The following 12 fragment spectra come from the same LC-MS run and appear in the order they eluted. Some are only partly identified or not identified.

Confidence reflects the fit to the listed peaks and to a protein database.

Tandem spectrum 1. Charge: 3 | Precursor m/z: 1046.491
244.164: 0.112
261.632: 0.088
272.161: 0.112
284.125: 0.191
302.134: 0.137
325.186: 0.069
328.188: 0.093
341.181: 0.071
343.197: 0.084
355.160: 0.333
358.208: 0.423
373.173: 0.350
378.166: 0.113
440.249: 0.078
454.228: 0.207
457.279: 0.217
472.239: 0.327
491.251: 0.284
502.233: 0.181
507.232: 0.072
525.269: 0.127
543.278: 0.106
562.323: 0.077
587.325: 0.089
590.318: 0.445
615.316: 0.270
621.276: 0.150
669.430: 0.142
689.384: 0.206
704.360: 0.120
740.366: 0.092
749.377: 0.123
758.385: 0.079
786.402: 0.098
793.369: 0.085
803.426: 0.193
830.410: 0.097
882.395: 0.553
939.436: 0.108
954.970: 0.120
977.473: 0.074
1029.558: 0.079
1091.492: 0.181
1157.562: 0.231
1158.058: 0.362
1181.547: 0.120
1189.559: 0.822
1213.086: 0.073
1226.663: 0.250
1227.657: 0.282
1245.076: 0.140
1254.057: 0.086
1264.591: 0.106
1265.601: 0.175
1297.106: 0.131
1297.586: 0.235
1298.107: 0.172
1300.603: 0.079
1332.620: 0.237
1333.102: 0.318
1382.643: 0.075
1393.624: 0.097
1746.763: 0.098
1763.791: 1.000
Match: AETAVASQPVSM(+15.99)ALPSGEEGTEEVKNSNMR with an M+2 precursor, highly likely, 90%
Assignments:
272.16 internal-TAV
284.13 b3-H2O
302.13 b3
325.19 internal-QPV
343.20 internal-TAVA
355.16 b4-H2O
373.17 b4
454.23 b5-H2O
472.24 b5
502.23 internal-PVSM(+15.99)A
507.23 y4
525.27 b6-H2O
543.28 b6
615.32 internal-PVSM(+15.99)AL
621.28 y5
740.37 b8-H2O
749.38 y6
882.40 y16²⁺
977.47 y8
1091.49 y20²⁺
1189.56 y22²⁺
1245.08 y23-NH3²⁺
1264.59 y11
1265.60 y11 M+1
1297.11 y24²⁺
1332.62 y25²⁺
1393.62 y12
1746.76 y16-NH3
1763.79 y16

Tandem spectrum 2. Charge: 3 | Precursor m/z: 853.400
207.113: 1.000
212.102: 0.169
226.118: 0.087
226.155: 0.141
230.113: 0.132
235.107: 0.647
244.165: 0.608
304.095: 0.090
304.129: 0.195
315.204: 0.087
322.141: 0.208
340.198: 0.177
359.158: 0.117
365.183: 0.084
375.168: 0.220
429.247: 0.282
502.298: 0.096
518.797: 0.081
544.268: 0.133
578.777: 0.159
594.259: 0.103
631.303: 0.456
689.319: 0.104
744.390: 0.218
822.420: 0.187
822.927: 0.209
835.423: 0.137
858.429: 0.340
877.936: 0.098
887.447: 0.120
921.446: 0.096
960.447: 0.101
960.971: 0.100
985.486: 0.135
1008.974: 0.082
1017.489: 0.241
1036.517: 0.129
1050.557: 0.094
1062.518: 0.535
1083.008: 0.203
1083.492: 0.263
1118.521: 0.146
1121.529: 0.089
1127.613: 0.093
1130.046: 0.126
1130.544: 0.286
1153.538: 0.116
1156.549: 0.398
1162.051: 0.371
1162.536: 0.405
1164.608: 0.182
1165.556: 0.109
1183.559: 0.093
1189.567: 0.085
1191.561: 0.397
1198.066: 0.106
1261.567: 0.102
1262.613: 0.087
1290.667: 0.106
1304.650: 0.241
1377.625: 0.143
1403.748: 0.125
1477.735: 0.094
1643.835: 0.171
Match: YASAMNM(+15.99)EPNKLEGFNLSDNAPK with an M+1 precursor, highly likely, 95%
Assignments:
207.11 a2
212.10 internal-PN
226.16 y2-H2O
230.11 internal-ASA
235.11 b2
244.17 y2
304.13 b3-H2O
315.20 y3
322.14 b3
340.20 internal-PNK
375.17 b4-H2O
429.25 y4
544.27 y5
631.30 y6
744.39 y7
822.42 y15²⁺
822.93 y15²⁺ M+1
858.43 y8
877.94 y16-H2O²⁺
960.45 y17²⁺
985.49 y18-CH4SO²⁺
1008.97 y18-NH3²⁺
1017.49 y18²⁺
1062.52 y10
1083.01 y19²⁺
1118.52 y20²⁺
1153.54 y21-NH3²⁺
1162.05 y21²⁺
1191.56 y11
1304.65 y12
1643.84 y15

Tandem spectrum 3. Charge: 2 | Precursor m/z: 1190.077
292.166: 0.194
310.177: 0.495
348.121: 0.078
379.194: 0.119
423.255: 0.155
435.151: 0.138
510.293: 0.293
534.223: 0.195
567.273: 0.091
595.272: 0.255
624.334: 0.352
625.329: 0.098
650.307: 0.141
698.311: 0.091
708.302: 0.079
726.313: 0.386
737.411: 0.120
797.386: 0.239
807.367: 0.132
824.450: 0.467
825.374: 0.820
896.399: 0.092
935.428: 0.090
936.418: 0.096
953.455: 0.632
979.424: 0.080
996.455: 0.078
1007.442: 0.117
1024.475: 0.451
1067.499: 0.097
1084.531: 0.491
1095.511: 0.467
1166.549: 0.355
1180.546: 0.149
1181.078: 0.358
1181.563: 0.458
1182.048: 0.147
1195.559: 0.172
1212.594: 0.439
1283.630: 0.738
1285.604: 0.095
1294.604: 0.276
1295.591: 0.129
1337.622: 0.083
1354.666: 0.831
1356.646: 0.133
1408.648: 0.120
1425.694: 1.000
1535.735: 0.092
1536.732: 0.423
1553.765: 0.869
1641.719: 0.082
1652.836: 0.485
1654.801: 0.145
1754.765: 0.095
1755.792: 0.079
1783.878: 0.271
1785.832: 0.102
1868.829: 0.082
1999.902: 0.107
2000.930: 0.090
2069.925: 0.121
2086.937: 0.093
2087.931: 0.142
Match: KYSSEMVQAAAQMESLNSLYK with an M+1 precursor, almost certain, 99%
Assignments:
292.17 b2
310.18 y2
348.12 internal-SEM
379.19 b3
423.26 y3
435.15 internal-SSEM
510.29 y4
567.27 a5
595.27 b5
624.33 y5
708.30 b6-H2O
726.31 b6
737.41 y6
797.39 a7
807.37 b7-H2O
824.45 y7
825.37 b7
935.43 b8-H2O
936.42 b8-NH3
1007.44 b9-NH3
1024.48 b9
1067.50 y9-NH3
1084.53 y9
1095.51 b10
1166.55 b11
1180.55 prec-H2O²⁺
1195.56 y10-NH3
1212.59 y10
1283.63 y11
1294.60 b12
1337.62 y12-NH3
1354.67 y12
1425.69 y13
1535.74 y14-H2O
1536.73 y14-NH3
1553.77 y14
1641.72 b15
1652.84 y15
1783.88 y16
1868.83 b17
2069.93 y19-NH3

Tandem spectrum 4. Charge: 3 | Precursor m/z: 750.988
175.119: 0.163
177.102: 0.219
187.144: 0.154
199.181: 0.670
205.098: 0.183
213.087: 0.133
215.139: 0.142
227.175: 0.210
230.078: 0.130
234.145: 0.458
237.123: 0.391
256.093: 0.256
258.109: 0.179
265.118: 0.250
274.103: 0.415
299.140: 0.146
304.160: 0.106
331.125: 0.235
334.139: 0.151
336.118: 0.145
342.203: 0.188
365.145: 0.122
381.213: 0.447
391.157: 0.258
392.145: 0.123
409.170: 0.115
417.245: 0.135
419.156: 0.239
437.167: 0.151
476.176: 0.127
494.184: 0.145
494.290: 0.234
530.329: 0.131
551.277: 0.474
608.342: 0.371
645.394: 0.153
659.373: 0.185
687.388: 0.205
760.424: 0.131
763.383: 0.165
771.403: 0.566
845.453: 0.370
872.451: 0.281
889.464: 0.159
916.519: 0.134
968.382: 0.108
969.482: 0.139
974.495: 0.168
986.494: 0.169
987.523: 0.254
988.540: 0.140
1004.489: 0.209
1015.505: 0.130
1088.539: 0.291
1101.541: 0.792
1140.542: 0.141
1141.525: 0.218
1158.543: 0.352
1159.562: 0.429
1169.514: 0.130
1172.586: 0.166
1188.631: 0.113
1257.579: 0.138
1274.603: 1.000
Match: GDTYYTGGDYGN(+0.98)NTYNLFSK, highly likely, 90%
Assignments:
230.08 internal-GGD
234.15 y2
256.09 b3-H2O
274.10 b3
331.13 internal-N(+0.98)NT
336.12 internal-GDY
381.21 y3
409.17 a4
419.16 b4-H2O
437.17 b4
608.34 y5
771.40 y6
872.45 y7
986.49 y8
1140.54 y10-H2O
1141.53 y10-NH3
1158.54 y10

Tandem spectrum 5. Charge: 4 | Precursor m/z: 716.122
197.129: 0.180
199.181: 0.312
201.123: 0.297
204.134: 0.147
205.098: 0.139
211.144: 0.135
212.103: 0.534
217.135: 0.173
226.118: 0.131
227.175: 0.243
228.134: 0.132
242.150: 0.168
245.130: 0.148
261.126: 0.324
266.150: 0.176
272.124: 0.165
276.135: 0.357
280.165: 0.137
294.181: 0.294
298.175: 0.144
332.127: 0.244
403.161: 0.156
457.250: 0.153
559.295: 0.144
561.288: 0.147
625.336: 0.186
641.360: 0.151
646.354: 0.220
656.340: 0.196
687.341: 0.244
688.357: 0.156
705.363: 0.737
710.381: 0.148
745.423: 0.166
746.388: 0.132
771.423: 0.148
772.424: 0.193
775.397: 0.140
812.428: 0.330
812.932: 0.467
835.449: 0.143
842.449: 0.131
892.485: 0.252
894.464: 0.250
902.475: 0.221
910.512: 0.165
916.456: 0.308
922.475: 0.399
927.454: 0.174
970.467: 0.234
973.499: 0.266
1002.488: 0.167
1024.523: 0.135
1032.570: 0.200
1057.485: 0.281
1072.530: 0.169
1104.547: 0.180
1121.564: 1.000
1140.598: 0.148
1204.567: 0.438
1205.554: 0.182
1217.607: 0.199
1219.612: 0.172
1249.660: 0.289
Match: IM(+15.99)PVTFPNVGYGFAVKPQQETMLFK with an M+3 precursor, highly likely, 95%
Assignments:
197.13 b2-CH4SO
204.13 y3²⁺
261.13 b2
276.14 internal-GFA
280.17 internal-PVT-H2O
294.18 y2
298.18 internal-PVT
457.25 b4
561.29 y9²⁺
625.34 y10²⁺
641.36 b6-CH4SO
656.34 internal-PVTFPN
687.34 b6-H2O
705.36 b6
710.38 y12²⁺
775.40 y13-NH3²⁺
812.43 y14²⁺
812.93 y14²⁺ M+1
916.46 b8
922.48 y16²⁺
973.50 b18-NH3²⁺
1024.52 y8
1072.53 b10
1104.55 y9-NH3
1121.56 y9
1217.61 b11-H2O
1249.66 y10

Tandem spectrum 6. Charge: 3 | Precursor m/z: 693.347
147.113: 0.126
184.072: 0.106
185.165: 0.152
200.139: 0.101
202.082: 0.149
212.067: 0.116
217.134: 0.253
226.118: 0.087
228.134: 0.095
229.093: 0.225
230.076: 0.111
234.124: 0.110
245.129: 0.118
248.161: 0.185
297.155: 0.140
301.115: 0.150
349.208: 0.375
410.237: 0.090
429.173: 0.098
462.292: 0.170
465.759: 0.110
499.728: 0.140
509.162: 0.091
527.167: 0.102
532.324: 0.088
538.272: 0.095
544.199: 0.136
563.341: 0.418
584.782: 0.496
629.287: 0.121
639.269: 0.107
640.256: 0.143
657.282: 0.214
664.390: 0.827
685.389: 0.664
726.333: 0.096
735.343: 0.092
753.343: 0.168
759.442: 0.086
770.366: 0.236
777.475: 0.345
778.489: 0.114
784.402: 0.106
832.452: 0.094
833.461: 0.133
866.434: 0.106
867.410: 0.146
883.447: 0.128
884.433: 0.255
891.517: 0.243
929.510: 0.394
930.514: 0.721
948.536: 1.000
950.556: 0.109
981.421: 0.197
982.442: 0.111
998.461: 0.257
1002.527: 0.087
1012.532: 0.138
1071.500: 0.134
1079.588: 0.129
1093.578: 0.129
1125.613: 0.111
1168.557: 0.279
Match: AN(+0.98)NQDLINNMGNLTTLTTK with an M+1 precursor, about even, 60% / ANN(+0.98)QDLINNMGNLTTLTTK with an M+1 precursor, less likely, 25%
Assignments (first sequence):
147.11 y1
200.14 internal-IN-CO
202.08 internal-N(+0.98)N-CO
228.13 internal-IN
229.09 internal-NN
230.08 internal-N(+0.98)N
248.16 y2
301.12 b3
349.21 y3
429.17 b4
462.29 y4
527.17 b5-NH3
544.20 b5
563.34 y5
629.29 a6
639.27 b6-H2O
640.26 b6-NH3
657.28 b6
664.39 y6
753.34 b7-NH3
770.37 b7
777.48 y7
891.52 y8
948.54 y9
981.42 b9-NH3
998.46 b9
1079.59 y10

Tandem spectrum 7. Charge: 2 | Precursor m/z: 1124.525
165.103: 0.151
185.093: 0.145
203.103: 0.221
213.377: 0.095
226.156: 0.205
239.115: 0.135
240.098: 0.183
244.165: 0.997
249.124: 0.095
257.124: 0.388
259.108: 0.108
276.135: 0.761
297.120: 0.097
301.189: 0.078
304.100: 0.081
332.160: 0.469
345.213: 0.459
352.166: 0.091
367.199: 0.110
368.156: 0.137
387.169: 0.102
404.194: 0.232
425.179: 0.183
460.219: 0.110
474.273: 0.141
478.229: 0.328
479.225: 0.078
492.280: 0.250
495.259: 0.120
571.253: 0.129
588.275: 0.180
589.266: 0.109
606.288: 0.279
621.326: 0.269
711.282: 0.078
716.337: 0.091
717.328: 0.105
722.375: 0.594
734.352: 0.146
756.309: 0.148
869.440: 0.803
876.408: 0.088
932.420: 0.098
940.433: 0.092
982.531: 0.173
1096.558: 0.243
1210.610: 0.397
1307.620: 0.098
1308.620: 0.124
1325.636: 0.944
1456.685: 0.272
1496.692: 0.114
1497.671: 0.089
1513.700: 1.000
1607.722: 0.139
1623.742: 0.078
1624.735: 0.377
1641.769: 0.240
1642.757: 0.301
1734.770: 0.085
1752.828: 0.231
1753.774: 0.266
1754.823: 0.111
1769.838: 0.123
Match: TTFQQQGMDNNIFTEFTPK with an M+1 precursor, almost certain, 99%
Assignments:
185.09 b2-H2O
203.10 b2
226.16 y2-H2O
244.17 y2
249.12 internal-TF
257.12 internal-QQ
276.14 internal-FQ
332.16 b3-H2O
345.21 y3
404.19 internal-FQQ
460.22 b4-H2O
474.27 y4-H2O
478.23 b4
492.28 y4
588.28 b5-H2O
589.27 b5-NH3
606.29 b5
621.33 y5
716.34 b6-H2O
717.33 b6-NH3
722.38 y6
734.35 b6
869.44 y7
876.41 y15-H2O²⁺
940.43 y16-H2O²⁺
982.53 y8
1096.56 y9
1210.61 y10
1307.62 y11-H2O
1308.62 y11-NH3
1325.64 y11
1456.69 y12
1496.69 y13-NH3
1513.70 y13
1623.74 y14-H2O
1624.74 y14-NH3
1641.77 y14
1769.84 y15

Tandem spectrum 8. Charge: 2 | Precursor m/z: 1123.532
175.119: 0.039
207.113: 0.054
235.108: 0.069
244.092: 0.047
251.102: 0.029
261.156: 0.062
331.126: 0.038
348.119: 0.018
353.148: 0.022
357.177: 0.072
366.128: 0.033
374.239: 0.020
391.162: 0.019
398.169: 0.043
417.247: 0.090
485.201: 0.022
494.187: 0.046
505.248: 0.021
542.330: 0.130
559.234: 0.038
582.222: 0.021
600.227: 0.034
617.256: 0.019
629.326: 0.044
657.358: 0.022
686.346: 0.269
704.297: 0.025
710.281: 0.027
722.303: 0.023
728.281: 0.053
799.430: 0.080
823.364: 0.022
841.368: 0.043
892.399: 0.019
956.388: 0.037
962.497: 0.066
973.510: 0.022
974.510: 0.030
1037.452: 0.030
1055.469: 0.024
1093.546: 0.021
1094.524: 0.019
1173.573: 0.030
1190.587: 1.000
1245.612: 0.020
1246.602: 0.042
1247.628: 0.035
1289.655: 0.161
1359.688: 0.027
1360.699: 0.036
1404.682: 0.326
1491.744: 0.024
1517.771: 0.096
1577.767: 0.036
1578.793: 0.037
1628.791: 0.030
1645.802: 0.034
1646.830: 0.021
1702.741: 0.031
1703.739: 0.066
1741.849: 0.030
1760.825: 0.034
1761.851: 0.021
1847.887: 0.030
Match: IDQFYSM(+15.99)IEEGMKDPAINK with an M+1 precursor, more likely than not, 70% / IDQFYSMIEEGM(+15.99)KDPAINK with an M+1 precursor, less likely, 10%
Localization is not certain.
Assignments (first sequence):
261.16 y2
357.18 b3
374.24 y3
542.33 y5
657.36 y6
973.51 y9
974.51 y9 M+1
1703.74 b14

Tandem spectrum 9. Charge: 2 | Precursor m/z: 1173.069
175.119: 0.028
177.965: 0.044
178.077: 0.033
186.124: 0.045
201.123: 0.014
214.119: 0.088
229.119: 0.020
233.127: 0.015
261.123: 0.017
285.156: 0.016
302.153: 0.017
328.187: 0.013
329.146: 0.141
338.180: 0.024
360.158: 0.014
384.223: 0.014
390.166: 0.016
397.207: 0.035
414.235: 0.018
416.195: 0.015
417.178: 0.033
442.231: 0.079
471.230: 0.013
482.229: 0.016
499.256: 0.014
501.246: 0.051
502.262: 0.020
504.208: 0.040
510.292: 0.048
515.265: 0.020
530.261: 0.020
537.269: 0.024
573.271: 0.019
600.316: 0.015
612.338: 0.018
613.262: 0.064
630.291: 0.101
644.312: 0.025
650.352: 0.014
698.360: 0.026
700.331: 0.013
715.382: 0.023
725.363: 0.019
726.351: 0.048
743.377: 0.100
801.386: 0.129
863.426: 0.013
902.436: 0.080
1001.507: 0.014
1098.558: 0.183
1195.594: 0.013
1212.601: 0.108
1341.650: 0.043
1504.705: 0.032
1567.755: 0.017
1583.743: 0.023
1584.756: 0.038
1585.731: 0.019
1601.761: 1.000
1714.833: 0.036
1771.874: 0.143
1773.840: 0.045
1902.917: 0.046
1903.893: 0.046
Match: NVDLMGLPYENPVTGGSVYYR with an M+1 precursor, almost certain, 99%
Assignments:
175.12 y1
186.12 a2
201.12 internal-VT
214.12 b2
229.12 internal-DL
233.13 internal-PY-CO
261.12 internal-PY
302.15 internal-LMG
328.19 internal-VDL
329.15 b3
338.18 y2
360.16 internal-DLM
390.17 internal-PYE
414.24 a4
417.18 internal-DLMG
442.23 b4
501.25 y3
504.21 internal-PYEN
573.27 b5
600.32 y4
613.26 b6-NH3
630.29 b6
700.33 internal-PYENPV
715.38 a7
725.36 b7-H2O
726.35 b7-NH3
743.38 b7
801.39 y7
902.44 y8
1001.51 y9
1098.56 y10
1212.60 y11
1341.65 y12
1504.71 y13
1583.74 b15-NH3
1584.76 b15-NH3 M+1
1601.76 y14
1714.83 y15
1771.87 y16
1902.92 y17

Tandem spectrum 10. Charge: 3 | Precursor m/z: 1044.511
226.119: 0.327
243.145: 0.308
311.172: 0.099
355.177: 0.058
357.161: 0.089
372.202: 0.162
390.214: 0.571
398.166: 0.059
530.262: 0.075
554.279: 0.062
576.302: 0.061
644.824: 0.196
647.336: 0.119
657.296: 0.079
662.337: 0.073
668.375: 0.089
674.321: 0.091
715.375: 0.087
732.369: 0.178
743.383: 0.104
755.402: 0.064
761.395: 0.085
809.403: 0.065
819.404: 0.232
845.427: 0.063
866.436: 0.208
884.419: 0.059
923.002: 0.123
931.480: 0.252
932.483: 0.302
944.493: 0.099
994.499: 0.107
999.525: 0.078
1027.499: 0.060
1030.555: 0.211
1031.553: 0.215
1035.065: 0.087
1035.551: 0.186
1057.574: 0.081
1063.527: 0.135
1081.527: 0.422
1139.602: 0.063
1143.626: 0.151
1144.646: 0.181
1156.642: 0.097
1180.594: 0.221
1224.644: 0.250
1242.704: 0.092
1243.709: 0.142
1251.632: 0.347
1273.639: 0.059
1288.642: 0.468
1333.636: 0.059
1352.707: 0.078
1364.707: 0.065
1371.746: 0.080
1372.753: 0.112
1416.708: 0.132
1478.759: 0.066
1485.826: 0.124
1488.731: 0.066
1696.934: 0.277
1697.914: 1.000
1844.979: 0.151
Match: TTMTLNVN(+0.98)SGVVDPNVAGAPQMLSPLEM(+15.99)AR with an M+1 precursor, more likely than not, 70% / TTMTLNVNSGVVDPN(+0.98)VAGAPQMLSPLEM(+15.99)AR with an M+1 precursor, less likely, 10%
Assignments (first sequence):
530.26 b5-H2O
644.82 y11²⁺
668.38 y6-CH4SO
732.37 y6
743.38 b7-H2O
755.40 y7-CH4SO
761.40 b7
819.40 y7
932.48 y8
999.53 y9-CH4SO
1063.53 y9
1224.64 y11-CH4SO
1288.64 y11
1333.64 b13
1352.71 y13-CH4SO
1416.71 y13

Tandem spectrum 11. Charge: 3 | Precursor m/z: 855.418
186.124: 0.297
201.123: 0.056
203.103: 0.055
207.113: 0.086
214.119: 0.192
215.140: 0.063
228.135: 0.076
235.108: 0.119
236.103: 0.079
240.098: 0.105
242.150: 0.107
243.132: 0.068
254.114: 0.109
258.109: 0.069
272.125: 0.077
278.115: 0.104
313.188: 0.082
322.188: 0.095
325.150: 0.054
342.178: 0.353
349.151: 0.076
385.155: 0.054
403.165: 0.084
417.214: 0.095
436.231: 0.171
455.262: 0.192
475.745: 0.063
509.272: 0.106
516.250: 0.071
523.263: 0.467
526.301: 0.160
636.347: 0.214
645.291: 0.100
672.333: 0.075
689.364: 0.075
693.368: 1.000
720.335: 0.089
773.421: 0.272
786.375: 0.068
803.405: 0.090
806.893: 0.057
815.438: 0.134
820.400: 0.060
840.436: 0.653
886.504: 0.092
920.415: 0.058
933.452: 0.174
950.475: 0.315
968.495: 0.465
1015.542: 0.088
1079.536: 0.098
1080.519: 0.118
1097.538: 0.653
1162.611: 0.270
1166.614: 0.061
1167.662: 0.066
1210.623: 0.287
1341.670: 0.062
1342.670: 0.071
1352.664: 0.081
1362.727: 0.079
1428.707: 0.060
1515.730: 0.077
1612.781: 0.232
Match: NVQLAYNFPSSMIEQFGLSNFR with an M+2 precursor, almost certain, 99%
Assignments:
186.12 a2
201.12 internal-LS
207.11 internal-AY-CO
214.12 b2
215.14 internal-IE-CO
228.14 internal-VQ
235.11 internal-AY
240.10 internal-EQ-H2O
242.15 internal-QL
243.13 internal-IE
254.11 internal-PSS-H2O
258.11 internal-EQ
272.13 internal-PSS
278.12 internal-YN
313.19 internal-QLA
322.19 y2
325.15 b3-NH3
342.18 b3
349.15 internal-AYN
403.17 internal-PSSM
436.23 y3
455.26 b4
475.75 y8-H2O²⁺
509.27 b5-NH3
516.25 internal-PSSMI
523.26 y4
526.30 b5
636.35 y5
645.29 internal-PSSMIE
672.33 b6-NH3
689.36 b6
693.37 y6
786.38 b7-NH3
803.41 b7
806.89 y14²⁺
840.44 y7
933.45 b8-NH3
950.48 b8
968.50 y8
1079.54 y9-H2O
1080.52 y9-NH3
1097.54 y9
1210.62 y10
1341.67 y11
1342.67 y11 M+1
1428.71 y12
1515.73 y13
1612.78 y14

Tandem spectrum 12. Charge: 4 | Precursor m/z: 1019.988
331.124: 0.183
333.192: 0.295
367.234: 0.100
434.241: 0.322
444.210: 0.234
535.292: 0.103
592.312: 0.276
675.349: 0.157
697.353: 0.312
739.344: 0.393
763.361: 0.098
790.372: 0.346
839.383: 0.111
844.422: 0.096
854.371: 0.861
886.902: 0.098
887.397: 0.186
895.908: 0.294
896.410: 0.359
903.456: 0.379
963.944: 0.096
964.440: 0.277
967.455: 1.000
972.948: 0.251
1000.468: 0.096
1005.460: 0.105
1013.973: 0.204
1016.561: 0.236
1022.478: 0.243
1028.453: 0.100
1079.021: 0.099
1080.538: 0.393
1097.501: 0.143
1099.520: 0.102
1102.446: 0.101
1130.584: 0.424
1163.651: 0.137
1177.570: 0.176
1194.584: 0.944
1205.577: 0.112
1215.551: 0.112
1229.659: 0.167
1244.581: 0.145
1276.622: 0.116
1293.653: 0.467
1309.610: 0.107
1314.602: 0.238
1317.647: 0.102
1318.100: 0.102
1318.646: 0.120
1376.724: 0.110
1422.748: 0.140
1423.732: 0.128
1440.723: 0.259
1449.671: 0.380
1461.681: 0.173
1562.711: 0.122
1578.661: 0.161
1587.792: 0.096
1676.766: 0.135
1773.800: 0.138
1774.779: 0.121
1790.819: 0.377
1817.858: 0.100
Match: VLGTNYDGSNHGVFTNNPGVLTN(+0.98)DFFVNLLDM(+15.99)GTTWK with an M+2 precursor, more likely than not, 65% / VLGTNYDGSNHGVFTNNPGVLTNDFFVNLLDM(+15.99)GTTWK with an M+3 precursor, less likely, 25%
The 1 Da shift has two readings: isotope or deamidation.
Assignments (first sequence):
333.19 y2
367.23 internal-PGVL
434.24 y3
535.29 y4
592.31 y5
675.35 y6-CH4SO
739.34 y6
763.36 b7
790.37 y7-CH4SO
854.37 y7
886.90 b17-H2O²⁺
887.40 b17-NH3²⁺
895.91 b17²⁺
896.41 b17²⁺ M+1
903.46 y8-CH4SO
963.94 b19-H2O²⁺
964.44 b19-NH3²⁺
967.46 y8
972.95 b19²⁺
1013.97 b20-NH3²⁺
1022.48 b20²⁺
1079.02 b21²⁺
1080.54 y9
1130.58 y10-CH4SO
1177.57 y10-NH3
1194.58 y10
1215.55 b12
1229.66 y11-CH4SO
1244.58 b24²⁺
1276.62 y11-NH3
1293.65 y11
1309.61 b25-NH3²⁺
1314.60 b13
1318.10 b25²⁺
1376.72 y12-CH4SO
1440.72 y12
1461.68 b14
1562.71 b15
1587.79 y13
1676.77 b16
1773.80 b17-NH3
1790.82 b17
1817.86 y15

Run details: In terms of species, the sample is from Maribacter sp. MAR_2009_72. The sample: strain: MAR_2009_72 (DSM 29384); material: cells; medium: HaHa_100V with 0.3 g/L casamino acids; treatment: galactose; dose: 2 g/L; time: harvest at OD600 0.25. Enzyme: trypsin. The peptide ions were fragmented by HCD; the mass spectrometer was Q Exactive HF.